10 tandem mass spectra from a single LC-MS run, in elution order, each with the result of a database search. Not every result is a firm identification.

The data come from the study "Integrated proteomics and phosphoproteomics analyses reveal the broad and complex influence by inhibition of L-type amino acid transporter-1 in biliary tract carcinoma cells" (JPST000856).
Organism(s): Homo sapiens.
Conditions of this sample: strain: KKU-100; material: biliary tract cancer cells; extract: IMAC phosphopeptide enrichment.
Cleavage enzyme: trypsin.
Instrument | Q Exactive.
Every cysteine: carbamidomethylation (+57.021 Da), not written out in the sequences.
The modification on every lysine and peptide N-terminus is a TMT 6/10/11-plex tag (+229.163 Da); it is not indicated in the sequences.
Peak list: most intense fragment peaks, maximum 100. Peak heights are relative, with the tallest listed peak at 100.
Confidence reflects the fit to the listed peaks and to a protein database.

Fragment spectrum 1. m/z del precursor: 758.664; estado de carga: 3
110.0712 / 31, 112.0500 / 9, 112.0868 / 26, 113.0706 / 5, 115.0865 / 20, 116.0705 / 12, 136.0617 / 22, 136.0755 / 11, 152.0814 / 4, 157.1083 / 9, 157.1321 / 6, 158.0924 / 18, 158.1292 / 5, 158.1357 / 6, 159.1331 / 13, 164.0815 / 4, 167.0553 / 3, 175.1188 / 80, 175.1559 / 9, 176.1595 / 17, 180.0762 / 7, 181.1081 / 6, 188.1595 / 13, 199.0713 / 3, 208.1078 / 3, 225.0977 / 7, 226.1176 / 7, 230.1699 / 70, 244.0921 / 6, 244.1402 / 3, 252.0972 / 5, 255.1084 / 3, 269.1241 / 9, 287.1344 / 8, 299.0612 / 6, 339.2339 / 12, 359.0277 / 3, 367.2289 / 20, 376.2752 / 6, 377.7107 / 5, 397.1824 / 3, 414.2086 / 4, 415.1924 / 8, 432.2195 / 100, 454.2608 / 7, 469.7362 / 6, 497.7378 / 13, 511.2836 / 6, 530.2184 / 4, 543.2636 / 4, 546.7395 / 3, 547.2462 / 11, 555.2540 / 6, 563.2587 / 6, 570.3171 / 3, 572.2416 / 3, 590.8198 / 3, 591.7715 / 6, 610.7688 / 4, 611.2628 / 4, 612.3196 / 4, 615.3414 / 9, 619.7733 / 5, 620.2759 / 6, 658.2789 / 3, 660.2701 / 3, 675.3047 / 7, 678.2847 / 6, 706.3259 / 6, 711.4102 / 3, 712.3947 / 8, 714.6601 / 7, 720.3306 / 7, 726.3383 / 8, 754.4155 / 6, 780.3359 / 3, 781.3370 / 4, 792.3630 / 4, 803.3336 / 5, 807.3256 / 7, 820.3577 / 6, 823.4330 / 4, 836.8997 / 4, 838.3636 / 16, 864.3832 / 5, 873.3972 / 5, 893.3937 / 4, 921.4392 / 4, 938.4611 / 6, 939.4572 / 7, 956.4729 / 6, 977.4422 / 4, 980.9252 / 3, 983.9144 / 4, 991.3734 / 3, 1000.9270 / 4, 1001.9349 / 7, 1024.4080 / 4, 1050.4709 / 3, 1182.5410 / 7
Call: HSGSRSDEDRY[Phospho]QN[Deamidated]GAER
P(correct): 90%
Other candidates: nothing close
Precursor neutral mass: 2272.970 Da
Fragment ions: [(110.0712, "imm(H)"), (112.0868, "imm(R-NH3)"), (136.0755, "imm(Y)"), (157.1083, "y1-H2O"), (158.0924, "y1-NH3"), (175.1188, "y1"), (230.1699, "tag ion"), (244.0921, "QN[Deamidated] internal"), (244.1402, "SR internal"), (287.1344, "y2-NH3"), (339.2339, "a1"), (367.2289, "b1"), (377.7107, "b5^2"), (414.2086, "y4-H2O"), (415.1924, "y4-NH3"), (432.2195, "y4"), (454.2608, "b2"), (469.7362, "b7-H2O^2"), (511.2836, "b3"), (530.2184, "y5-NH3"), (543.2636, "b8^2"), (547.2462, "y5"), (591.7715, "b9-H2O^2"), (658.2789, "y6-NH3"), (675.3047, "y6"), (754.4155, "b5"), (823.4330, "b6-H2O"), (938.4611, "b7-H2O"), (939.4572, "b7-H2O M+1"), (956.4729, "b7"), (1182.5410, "b9-H2O")]

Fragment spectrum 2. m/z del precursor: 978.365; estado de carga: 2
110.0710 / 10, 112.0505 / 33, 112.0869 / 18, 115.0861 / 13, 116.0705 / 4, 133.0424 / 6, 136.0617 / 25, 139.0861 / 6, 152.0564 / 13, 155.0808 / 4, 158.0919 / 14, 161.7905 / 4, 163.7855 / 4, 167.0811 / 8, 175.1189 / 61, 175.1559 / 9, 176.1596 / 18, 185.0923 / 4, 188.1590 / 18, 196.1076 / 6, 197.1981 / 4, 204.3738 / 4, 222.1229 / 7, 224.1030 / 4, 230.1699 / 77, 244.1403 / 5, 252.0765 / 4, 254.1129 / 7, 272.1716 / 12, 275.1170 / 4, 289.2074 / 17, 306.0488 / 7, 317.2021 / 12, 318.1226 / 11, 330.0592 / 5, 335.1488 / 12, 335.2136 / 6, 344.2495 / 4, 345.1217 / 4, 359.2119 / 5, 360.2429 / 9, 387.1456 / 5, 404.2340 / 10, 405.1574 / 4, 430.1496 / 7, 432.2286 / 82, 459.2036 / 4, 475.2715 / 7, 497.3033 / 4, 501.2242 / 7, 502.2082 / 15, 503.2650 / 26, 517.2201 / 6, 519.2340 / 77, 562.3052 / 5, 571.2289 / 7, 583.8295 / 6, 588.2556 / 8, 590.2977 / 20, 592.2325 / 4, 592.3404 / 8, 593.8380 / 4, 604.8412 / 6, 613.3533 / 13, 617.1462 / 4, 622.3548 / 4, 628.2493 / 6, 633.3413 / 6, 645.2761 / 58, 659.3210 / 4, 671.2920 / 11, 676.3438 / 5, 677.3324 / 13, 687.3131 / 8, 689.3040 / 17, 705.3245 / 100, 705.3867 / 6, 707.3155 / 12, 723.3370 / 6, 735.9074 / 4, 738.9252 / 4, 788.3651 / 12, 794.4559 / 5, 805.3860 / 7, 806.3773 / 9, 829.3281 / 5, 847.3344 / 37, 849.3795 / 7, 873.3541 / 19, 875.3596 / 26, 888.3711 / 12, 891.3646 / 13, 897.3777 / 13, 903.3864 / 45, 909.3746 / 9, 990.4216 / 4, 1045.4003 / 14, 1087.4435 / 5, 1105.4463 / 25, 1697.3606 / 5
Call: SDASDM[Oxidation]NSDTS[Phospho]PSCR via the M+1 peak
P(correct): 70%
Other candidates: SDASDM[Oxidation]N[Deamidated]S[Phospho]DTSPSCR [15%]
Precursor neutral mass: 1954.715 Da (M+1 peak)
Fragment ions (best match): [(112.0869, "imm(R-NH3)"), (133.0424, "imm(C(cam))"), (158.0919, "y1-NH3"), (175.1189, "y1"), (230.1699, "tag ion"), (289.2074, "a1"), (317.2021, "b1"), (318.1226, "y2-NH3"), (335.1488, "y2"), (345.1217, "PSC internal"), (404.2340, "a2"), (405.1574, "y3-NH3"), (432.2286, "b2"), (475.2715, "a3"), (501.2242, "y4-H2O"), (502.2082, "y4-NH3"), (503.2650, "b3"), (519.2340, "y4"), (562.3052, "a4"), (588.2556, "y5-H3PO4"), (590.2977, "b4"), (677.3324, "a5"), (687.3131, "b5-H2O"), (689.3040, "y6-H3PO4"), (705.3245, "b5"), (788.3651, "b6-CH4SO"), (891.3646, "y8-H3PO4")]

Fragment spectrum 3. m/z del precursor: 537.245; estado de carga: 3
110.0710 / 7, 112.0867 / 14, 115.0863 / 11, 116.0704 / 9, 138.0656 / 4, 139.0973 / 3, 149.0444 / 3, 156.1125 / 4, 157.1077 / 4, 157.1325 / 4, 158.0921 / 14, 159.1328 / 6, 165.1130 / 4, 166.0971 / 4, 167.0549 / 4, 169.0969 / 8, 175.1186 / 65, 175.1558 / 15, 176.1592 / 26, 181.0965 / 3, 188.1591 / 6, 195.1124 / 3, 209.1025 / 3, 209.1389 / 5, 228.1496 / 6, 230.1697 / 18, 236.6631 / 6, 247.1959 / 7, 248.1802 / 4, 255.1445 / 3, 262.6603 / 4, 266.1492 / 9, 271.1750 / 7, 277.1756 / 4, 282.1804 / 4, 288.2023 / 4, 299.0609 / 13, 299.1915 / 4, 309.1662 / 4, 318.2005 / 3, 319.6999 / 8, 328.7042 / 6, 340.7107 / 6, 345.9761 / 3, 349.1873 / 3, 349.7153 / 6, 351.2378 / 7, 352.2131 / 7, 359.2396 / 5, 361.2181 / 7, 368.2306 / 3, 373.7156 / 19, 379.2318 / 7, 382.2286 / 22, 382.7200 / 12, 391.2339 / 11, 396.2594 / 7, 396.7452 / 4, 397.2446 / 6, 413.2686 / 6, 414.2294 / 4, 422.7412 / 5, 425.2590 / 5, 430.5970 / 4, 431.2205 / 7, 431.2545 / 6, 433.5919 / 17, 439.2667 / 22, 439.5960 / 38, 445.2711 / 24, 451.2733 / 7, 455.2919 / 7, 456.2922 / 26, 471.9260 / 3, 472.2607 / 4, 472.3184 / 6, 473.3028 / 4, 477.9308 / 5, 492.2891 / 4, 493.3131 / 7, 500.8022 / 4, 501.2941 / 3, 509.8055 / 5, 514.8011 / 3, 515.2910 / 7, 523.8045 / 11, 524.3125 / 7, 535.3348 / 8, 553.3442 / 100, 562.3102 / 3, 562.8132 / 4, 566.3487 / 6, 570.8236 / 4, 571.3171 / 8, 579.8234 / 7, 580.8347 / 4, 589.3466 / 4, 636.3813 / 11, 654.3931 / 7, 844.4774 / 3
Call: S[Phospho]RS[Phospho]RT[Phospho]PPAIR
P(correct): 98%
Other candidates: nothing close
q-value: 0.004
Precursor neutral mass: 1608.713 Da
Fragment ions: [(112.0867, "imm(R-NH3)"), (157.1077, "y1-H2O"), (158.0921, "y1-NH3"), (175.1186, "y1"), (228.1496, "b2-H3PO4^2"), (230.1697, "tag ion"), (266.1492, "PPA internal"), (271.1750, "y2-NH3"), (277.1756, "y5^2"), (282.1804, "PAI internal"), (288.2023, "y2"), (359.2396, "y3"), (379.2318, "PPAI internal"), (396.7452, "y7-H3PO4^2"), (439.2667, "y4-NH3"), (455.2919, "b2-H3PO4"), (456.2922, "y4"), (553.3442, "y5"), (636.3813, "y6-H3PO4")]

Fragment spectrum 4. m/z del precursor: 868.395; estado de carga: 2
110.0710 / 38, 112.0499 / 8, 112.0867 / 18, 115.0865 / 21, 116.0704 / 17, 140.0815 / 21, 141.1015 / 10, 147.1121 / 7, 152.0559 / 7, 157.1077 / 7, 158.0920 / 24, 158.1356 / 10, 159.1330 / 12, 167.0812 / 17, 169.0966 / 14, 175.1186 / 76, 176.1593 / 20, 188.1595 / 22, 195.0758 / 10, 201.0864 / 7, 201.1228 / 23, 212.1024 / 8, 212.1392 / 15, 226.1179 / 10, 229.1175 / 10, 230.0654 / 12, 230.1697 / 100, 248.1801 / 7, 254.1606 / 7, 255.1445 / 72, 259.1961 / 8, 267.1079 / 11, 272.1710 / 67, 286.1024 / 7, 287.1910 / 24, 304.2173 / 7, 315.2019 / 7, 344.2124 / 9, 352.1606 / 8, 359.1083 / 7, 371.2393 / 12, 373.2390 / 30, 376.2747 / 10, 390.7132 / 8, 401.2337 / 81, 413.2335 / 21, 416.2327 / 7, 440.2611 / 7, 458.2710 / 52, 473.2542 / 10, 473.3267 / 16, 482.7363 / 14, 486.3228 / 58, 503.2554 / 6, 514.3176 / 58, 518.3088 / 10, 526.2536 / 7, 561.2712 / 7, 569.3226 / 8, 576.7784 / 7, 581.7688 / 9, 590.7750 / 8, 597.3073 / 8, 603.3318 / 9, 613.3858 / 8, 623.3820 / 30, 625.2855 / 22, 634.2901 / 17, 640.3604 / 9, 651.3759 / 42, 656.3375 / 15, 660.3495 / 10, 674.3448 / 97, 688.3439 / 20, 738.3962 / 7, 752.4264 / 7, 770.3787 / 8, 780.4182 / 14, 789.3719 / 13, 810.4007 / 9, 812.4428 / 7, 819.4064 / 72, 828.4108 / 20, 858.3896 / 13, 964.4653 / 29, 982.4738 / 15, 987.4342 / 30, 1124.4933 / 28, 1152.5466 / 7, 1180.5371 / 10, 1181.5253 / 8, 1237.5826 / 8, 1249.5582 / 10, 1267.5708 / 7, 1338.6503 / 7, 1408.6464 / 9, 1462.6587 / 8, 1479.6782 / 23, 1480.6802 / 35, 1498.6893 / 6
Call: GNLHES[Phospho]DSESVPR
P(correct): 99%
Other candidates: nothing close
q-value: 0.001
Precursor neutral mass: 1734.775 Da
Fragment ions: [(110.0710, "imm(H)"), (112.0867, "imm(R-NH3)"), (157.1077, "y1-H2O"), (158.0920, "y1-NH3"), (175.1186, "y1"), (230.1697, "tag ion"), (254.1606, "y2-H2O"), (255.1445, "y2-NH3"), (259.1961, "a1"), (267.1079, "HE internal"), (272.1710, "y2"), (287.1910, "b1"), (371.2393, "y3"), (373.2390, "a2"), (401.2337, "b2"), (440.2611, "y4-H2O"), (458.2710, "y4"), (482.7363, "b7-H3PO4^2"), (486.3228, "a3"), (514.3176, "b3"), (526.2536, "b8-H3PO4^2"), (590.7750, "b9-H3PO4^2"), (623.3820, "a4"), (634.2901, "b10-H3PO4^2"), (651.3759, "b4"), (656.3375, "y6-H2O"), (674.3448, "y6"), (752.4264, "a5"), (780.4182, "b5"), (789.3719, "y7"), (819.4064, "prec-H3PO4^2"), (858.3896, "y8-H3PO4"), (964.4653, "b7-H3PO4"), (987.4342, "y9-H3PO4"), (1124.4933, "y10-H3PO4"), (1180.5371, "b9-H3PO4"), (1237.5826, "y11-H3PO4"), (1267.5708, "b10-H3PO4")]

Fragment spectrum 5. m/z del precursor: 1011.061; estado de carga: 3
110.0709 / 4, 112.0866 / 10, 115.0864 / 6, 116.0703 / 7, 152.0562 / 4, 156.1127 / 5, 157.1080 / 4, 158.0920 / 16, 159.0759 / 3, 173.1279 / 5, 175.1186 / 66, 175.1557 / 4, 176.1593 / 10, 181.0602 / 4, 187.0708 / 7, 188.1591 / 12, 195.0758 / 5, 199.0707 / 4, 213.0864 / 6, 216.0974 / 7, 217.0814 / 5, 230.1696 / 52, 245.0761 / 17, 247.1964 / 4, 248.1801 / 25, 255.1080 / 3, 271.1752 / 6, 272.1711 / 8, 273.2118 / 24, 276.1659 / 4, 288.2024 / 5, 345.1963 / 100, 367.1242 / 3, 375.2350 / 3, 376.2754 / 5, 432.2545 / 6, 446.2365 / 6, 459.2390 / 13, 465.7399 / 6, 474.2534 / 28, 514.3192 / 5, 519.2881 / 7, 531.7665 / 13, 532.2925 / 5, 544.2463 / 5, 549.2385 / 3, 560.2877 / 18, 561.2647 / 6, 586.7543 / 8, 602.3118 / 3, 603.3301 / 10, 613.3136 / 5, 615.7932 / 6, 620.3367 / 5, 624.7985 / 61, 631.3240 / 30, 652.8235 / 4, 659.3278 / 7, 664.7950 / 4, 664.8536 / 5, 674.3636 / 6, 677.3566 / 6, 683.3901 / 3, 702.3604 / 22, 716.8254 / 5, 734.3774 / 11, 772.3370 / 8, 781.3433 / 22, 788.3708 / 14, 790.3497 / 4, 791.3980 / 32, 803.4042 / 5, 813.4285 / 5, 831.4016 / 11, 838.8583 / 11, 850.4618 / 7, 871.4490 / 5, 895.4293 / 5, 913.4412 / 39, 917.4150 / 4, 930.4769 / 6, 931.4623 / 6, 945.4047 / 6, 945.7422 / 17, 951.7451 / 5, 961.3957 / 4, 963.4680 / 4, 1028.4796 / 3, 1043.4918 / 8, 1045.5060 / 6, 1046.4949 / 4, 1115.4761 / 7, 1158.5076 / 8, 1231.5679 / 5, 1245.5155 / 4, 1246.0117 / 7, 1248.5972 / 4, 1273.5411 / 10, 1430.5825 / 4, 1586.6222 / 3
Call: N[Deamidated]NT[Phospho]AAET[Phospho]EDDESDGEDRGGGTSGSLR via the M+1 peak
P(correct): 85%
Other candidates: nothing close
Precursor neutral mass: 3030.161 Da (M+1 peak)
Fragment ions: [(112.0866, "imm(R-NH3)"), (157.1080, "y1-H2O"), (158.0920, "y1-NH3"), (159.0759, "GT internal"), (175.1186, "y1"), (187.0708, "GE internal"), (199.0707, "ES-H2O internal"), (216.0974, "GGT internal"), (217.0814, "ES internal"), (230.1696, "tag ion"), (245.0761, "ED internal"), (271.1752, "y2-NH3"), (288.2024, "y2"), (345.1963, "b1"), (375.2350, "y3"), (432.2545, "y4"), (459.2390, "b2"), (465.7399, "y10-NH3^2"), (474.2534, "y10^2"), (519.2881, "y5"), (531.7665, "y11^2"), (613.3136, "b4-H3PO4"), (615.7932, "y13-H2O^2"), (620.3367, "y6"), (624.7985, "y13^2"), (677.3566, "y7"), (716.8254, "y15-H2O^2"), (734.3774, "y8"), (781.3433, "y16-H2O^2"), (790.3497, "y16^2"), (791.3980, "y9"), (838.8583, "y17-H2O^2"), (930.4769, "y10-NH3"), (1045.5060, "y11-NH3"), (1231.5679, "y13-NH3"), (1248.5972, "y13")]

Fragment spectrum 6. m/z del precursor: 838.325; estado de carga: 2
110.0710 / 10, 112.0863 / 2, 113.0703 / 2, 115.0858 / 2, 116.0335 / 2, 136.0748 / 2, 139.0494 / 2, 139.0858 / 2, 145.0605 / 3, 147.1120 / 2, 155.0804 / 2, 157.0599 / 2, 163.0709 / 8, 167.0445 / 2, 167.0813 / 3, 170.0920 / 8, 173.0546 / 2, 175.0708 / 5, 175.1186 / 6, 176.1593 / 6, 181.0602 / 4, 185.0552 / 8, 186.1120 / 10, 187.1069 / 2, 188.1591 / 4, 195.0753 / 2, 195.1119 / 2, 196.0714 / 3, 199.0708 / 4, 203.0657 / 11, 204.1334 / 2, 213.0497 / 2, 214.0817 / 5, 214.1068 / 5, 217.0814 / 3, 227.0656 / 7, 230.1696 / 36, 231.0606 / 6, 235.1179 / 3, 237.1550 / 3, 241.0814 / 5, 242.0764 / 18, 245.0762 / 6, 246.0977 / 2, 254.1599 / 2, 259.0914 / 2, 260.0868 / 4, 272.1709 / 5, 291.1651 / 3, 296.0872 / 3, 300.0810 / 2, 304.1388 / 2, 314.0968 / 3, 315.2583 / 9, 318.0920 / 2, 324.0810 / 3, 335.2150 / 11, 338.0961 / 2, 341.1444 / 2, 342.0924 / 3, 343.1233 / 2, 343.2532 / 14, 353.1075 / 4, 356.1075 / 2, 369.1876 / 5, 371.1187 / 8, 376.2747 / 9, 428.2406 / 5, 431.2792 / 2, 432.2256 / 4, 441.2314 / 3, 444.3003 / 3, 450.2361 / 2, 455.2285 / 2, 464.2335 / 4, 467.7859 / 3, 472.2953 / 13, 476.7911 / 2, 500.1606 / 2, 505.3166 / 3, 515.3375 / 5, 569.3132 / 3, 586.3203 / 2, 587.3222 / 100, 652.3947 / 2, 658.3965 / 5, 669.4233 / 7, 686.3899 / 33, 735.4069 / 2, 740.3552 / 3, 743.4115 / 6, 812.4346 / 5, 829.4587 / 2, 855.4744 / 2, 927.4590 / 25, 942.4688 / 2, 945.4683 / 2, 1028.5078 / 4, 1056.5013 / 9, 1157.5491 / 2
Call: IEDVGS[Phospho]DEEDDSG
P(correct): 98%
Other candidates: nothing close
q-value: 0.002
Precursor neutral mass: 1674.635 Da
Fragment ions: [(145.0605, "y2-H2O"), (163.0709, "y2"), (230.1696, "tag ion"), (260.0868, "y3-H2O"), (300.0810, "DDS-H2O internal"), (315.2583, "a1"), (318.0920, "DDS internal"), (343.2532, "b1"), (444.3003, "a2"), (472.2953, "b2"), (569.3132, "b3-H2O"), (587.3222, "b3"), (658.3965, "a4"), (686.3899, "b4"), (743.4115, "b5"), (812.4346, "b6-H3PO4"), (927.4590, "b7-H3PO4"), (1056.5013, "b8-H3PO4")]

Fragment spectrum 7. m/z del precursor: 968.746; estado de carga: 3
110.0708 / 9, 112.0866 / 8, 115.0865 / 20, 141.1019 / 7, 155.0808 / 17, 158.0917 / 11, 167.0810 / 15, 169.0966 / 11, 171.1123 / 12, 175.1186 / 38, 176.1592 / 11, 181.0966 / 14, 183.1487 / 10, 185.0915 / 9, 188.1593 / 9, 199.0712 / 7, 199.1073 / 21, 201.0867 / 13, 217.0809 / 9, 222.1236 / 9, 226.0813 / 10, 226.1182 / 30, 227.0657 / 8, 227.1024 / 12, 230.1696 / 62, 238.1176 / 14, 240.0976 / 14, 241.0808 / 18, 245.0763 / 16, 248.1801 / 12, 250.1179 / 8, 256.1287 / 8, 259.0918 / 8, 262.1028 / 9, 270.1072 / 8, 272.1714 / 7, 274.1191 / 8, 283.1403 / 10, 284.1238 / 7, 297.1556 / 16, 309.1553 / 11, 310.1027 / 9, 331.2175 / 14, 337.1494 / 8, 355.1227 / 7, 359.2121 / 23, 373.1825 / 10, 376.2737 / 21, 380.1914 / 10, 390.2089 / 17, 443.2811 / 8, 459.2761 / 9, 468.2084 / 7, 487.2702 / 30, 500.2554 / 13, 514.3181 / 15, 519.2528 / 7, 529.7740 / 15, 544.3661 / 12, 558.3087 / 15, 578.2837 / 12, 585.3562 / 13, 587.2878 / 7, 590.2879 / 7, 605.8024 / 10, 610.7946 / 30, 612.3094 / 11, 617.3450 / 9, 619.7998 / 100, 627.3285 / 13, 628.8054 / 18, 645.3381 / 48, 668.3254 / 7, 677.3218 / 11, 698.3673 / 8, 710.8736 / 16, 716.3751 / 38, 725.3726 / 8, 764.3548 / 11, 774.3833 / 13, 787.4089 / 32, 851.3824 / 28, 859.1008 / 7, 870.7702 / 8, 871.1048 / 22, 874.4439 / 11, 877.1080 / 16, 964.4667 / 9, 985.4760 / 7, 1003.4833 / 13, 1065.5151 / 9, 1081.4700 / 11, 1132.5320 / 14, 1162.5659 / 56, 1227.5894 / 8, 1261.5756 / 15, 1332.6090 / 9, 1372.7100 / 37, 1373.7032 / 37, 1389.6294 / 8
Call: EQGTES[Phospho]RS[Phospho]ST[Phospho]PLPTISSSAENTR
P(correct): 45%
Other candidates: EQGTES[Phospho]RSS[Phospho]T[Phospho]PLPTISSSAENTR [40%]; EQGTES[Phospho]RS[Phospho]S[Phospho]TPLPTISSSAENTR [10%]
Positional isomers that this scan does not fully resolve.
Precursor neutral mass: 2903.216 Da
Fragment ions (best match): [(112.0866, "imm(R-NH3)"), (158.0917, "y1-NH3"), (175.1186, "y1"), (230.1696, "tag ion"), (262.1028, "SSS internal"), (331.2175, "a1"), (359.2121, "b1"), (373.1825, "y3-NH3"), (390.2089, "y3"), (459.2761, "a2"), (487.2702, "b2"), (500.2554, "b7-H3PO4^2"), (519.2528, "y4"), (590.2879, "y5"), (617.3450, "a4"), (627.3285, "b4-H2O"), (645.3381, "b4"), (677.3218, "y6"), (764.3548, "y7"), (774.3833, "b5"), (851.3824, "y8"), (964.4667, "y9"), (1065.5151, "y10"), (1162.5659, "y11"), (1372.7100, "y13"), (1373.7032, "y13 M+1")]

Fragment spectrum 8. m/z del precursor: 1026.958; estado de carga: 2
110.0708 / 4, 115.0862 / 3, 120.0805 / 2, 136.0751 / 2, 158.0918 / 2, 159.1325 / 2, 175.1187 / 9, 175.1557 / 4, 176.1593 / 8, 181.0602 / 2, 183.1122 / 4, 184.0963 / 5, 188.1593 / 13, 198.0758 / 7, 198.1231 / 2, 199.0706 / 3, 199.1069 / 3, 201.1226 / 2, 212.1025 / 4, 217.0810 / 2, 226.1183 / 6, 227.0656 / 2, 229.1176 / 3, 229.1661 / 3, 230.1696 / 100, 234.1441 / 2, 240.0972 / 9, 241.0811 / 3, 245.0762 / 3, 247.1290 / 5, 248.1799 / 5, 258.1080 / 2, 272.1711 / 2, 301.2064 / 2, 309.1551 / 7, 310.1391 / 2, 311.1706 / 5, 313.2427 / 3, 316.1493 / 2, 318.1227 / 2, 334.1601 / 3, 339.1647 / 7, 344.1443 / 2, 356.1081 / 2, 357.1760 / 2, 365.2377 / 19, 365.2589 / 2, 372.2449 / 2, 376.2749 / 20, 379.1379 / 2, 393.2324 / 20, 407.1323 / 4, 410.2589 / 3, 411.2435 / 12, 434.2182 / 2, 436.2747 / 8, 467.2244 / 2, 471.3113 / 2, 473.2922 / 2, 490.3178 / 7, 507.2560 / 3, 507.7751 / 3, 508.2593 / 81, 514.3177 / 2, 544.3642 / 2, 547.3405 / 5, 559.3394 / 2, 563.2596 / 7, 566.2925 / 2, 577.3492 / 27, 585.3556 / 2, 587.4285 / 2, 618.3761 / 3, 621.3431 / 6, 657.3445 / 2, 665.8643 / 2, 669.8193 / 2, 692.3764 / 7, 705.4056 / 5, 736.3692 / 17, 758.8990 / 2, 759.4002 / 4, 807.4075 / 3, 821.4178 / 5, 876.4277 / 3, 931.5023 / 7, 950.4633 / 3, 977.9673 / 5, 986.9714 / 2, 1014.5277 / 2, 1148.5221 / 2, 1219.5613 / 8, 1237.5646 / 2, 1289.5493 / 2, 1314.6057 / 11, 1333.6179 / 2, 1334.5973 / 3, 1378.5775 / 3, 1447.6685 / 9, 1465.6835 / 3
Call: YNLDAS[Phospho]EEEDSNK via the M+1 peak
P(correct): 99%
Other candidates: nothing close
Precursor neutral mass: 2051.901 Da (M+1 peak)
Fragment ions: [(136.0751, "imm(Y)"), (230.1696, "tag ion"), (365.2377, "a1"), (376.2749, "y1"), (393.2324, "b1"), (467.2244, "y6-NH3^2"), (473.2922, "y2-NH3"), (490.3178, "y2"), (559.3394, "y3-H2O"), (577.3492, "y3"), (692.3764, "y4"), (821.4178, "y5"), (950.4633, "y6"), (1148.5221, "y8-H3PO4"), (1219.5613, "y9-H3PO4"), (1334.5973, "y10-H3PO4"), (1447.6685, "y11-H3PO4")]

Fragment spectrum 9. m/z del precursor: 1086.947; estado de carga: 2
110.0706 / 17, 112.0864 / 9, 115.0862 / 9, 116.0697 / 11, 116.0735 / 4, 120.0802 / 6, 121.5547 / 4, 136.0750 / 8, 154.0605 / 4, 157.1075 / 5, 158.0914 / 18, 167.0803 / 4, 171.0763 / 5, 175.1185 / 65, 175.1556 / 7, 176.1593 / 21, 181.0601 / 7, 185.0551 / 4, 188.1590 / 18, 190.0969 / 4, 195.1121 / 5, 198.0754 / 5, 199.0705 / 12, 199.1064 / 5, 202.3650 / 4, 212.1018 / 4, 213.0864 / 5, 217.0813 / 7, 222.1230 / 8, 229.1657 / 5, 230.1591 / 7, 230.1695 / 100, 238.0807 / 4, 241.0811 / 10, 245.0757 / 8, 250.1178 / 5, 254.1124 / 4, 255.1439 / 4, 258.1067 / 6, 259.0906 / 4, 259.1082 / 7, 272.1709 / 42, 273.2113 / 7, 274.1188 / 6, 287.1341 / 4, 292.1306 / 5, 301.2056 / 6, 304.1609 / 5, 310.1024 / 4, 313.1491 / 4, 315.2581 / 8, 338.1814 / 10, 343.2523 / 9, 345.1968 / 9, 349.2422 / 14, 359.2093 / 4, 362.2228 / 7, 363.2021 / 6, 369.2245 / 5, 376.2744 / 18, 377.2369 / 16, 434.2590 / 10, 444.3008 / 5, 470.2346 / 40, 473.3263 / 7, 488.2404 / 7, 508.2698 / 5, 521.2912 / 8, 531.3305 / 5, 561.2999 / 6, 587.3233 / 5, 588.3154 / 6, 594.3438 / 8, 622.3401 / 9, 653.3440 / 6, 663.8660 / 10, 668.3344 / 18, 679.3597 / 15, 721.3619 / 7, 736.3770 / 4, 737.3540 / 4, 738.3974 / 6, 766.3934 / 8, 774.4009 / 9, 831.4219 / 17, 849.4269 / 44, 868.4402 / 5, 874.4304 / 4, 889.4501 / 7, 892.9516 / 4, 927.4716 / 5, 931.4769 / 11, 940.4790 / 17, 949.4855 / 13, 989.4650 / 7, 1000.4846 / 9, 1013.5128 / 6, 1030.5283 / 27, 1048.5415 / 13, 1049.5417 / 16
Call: FGSTGST[Phospho]PPVS[Phospho]PTPS[Phospho]ER
P(correct): 55%
Other candidates: FGSTGST[Phospho]PPVS[Phospho]PT[Phospho]PSER [35%]
Positional isomers that this scan does not fully resolve.
Precursor neutral mass: 2171.879 Da
Fragment ions (best match): [(112.0864, "imm(R-NH3)"), (120.0802, "imm(F)"), (157.1075, "y1-H2O"), (158.0914, "y1-NH3"), (175.1185, "y1"), (230.1695, "tag ion"), (287.1341, "y2-NH3"), (304.1609, "y2"), (349.2422, "a1"), (377.2369, "b1"), (434.2590, "b2"), (470.2346, "y4-H3PO4"), (521.2912, "b3"), (594.3438, "a4"), (622.3401, "b4"), (668.3344, "y6-H3PO4"), (679.3597, "b5"), (738.3974, "a6"), (766.3934, "b6"), (849.4269, "b7-H3PO4")]

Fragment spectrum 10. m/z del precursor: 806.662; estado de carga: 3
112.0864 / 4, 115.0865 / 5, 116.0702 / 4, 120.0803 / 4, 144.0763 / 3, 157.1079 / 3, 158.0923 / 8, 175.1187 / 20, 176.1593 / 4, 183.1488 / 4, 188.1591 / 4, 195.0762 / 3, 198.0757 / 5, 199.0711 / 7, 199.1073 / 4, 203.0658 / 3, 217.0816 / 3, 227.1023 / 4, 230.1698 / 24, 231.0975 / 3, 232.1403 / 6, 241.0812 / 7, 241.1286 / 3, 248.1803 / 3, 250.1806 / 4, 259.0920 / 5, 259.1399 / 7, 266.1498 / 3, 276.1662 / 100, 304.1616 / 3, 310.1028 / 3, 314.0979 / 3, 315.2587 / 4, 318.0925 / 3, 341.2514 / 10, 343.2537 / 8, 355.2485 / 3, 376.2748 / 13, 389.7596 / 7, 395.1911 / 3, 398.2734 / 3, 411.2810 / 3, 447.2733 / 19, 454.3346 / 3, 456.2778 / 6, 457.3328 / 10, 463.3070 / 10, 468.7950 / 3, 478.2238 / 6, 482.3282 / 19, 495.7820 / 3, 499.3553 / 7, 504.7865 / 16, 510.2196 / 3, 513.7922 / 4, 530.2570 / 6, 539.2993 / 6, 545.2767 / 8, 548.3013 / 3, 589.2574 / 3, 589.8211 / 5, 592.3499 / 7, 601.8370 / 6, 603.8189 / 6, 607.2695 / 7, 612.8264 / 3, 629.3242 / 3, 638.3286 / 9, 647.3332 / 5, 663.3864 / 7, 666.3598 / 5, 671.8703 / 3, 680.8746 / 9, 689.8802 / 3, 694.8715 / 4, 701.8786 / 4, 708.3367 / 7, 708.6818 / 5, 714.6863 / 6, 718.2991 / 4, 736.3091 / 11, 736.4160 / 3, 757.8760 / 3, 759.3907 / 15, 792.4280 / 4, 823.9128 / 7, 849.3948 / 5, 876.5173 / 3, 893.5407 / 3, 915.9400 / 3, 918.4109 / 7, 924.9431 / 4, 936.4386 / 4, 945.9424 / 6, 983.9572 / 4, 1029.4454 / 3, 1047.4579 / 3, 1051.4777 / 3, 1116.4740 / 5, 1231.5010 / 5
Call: not identified
Precursor neutral mass: 2416.964 Da